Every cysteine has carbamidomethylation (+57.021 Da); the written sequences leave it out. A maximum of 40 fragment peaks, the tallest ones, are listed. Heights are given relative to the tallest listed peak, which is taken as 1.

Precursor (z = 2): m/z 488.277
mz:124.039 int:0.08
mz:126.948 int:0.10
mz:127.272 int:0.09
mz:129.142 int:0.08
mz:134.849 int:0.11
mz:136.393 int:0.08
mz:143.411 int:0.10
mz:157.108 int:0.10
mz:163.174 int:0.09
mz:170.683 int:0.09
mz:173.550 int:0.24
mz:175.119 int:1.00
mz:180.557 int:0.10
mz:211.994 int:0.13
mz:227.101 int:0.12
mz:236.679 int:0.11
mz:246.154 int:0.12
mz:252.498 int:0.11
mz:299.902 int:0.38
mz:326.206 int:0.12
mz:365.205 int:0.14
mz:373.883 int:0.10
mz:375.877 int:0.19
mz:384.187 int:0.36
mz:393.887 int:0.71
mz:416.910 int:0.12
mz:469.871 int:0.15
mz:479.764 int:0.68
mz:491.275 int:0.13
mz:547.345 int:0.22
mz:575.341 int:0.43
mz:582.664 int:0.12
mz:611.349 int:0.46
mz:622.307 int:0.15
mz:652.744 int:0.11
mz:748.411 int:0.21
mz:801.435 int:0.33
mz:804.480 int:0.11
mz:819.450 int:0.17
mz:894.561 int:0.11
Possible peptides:
1. RAHPLPER | 99%
Modified residues: none; Chemical formula: C42H70N16O11; Intensity explained: 51%; Bonds covered: 5 of 7
Ion assignments: 175.119 y1, 479.764 precursor-NH3²⁺, 611.349 y5, 575.341 b5, 384.187 y3-NH3, 801.435 b7, 547.345 a5, 748.411 y6, 819.450 y7, 365.205 b3, 227.101 internal PE, 157.108 y1-H2O

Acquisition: Enzymatic digestion was performed using trypsin. Instrument = Orbitrap Fusion.